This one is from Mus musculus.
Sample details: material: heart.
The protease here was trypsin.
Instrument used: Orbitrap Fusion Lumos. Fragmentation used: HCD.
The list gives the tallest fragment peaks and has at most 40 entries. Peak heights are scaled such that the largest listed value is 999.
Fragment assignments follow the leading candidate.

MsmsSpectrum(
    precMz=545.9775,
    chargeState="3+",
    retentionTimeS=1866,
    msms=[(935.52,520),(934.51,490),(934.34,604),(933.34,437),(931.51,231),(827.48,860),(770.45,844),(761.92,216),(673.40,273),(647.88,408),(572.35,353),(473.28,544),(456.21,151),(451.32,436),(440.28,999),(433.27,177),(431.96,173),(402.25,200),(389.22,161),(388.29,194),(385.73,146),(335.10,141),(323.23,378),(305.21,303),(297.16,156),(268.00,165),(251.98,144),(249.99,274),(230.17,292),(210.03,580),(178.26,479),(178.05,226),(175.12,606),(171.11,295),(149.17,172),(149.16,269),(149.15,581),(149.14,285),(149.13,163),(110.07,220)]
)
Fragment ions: y1 = 175.12 | tag ion = 305.21 | y7^2+ = 385.73 | y3 = 402.25 | y4 = 473.28 | y5 = 572.35 | y6 = 673.40 | y7 = 770.45 | y8 = 827.48
Candidate sequences:
1. (tmtpro)-LGGNYGPTVAVQR, 99%
Modifications: a TMTpro tag on the N-terminus
Chemical formula: C66[13C]7H119N19[15N]2O21
Theoretical neutral mass: 1634.9065 Da
Intensity explained: 29%
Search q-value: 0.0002
Source protein: Branched-chain-amino-acid aminotransferase, mitochondrial (Bcat2, O35855)
Measured neutral mass: 1634.911 Da